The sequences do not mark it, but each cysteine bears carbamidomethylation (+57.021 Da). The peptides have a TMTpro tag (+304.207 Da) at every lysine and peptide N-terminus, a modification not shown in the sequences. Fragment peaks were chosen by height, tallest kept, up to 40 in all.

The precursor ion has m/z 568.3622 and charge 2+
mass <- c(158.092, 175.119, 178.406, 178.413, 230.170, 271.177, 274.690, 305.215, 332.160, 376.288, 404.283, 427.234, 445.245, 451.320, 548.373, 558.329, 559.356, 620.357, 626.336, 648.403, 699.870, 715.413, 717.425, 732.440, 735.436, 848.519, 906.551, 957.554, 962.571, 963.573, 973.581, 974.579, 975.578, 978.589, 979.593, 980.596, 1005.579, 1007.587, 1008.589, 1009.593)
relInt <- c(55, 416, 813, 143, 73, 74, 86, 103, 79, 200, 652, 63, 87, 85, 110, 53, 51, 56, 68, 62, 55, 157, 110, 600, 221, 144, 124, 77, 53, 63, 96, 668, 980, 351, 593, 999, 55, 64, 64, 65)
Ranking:
1) VPFSLLR [98%]
Calculated mass: 1134.7086 Da | Matched intensity: 35% | Bonds covered: 5 of 6 | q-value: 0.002 | Taxon: Homo sapiens | Observed mass: 1134.710 Da | Residues the ladder does not order: P2-F3
Fragment ions:
- 175.119: y1
- 732.440: y6
- 404.283: b1
- 648.403: b3
- 735.436: b4
- 848.519: b5
- 158.092: y1-NH3
- 271.177: y2-NH3
- 715.413: y6-NH3
- 717.425: b4-H2O
- 376.288: a1
- 559.356: prec-H2O^2
- 332.160: int. PFS
- 445.245: int. PFSL
- 558.329: int. PFSLL
- 305.215: tag ion

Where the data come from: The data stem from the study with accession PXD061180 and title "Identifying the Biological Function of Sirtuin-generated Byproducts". Source organism: Homo sapiens. The sample: strain: HCT116; material: cell lysate; extract: soluble fraction after 48-58 °C heat gradient; multiplexed treatments: water control, O-acetyl-ADP-ribose, ADP-ribose, nicotinamide, NAD, AMP (1 mM each). For digestion, trypsin was used. Peptides were fragmented with HCD and the spectra were recorded on Orbitrap Fusion Lumos.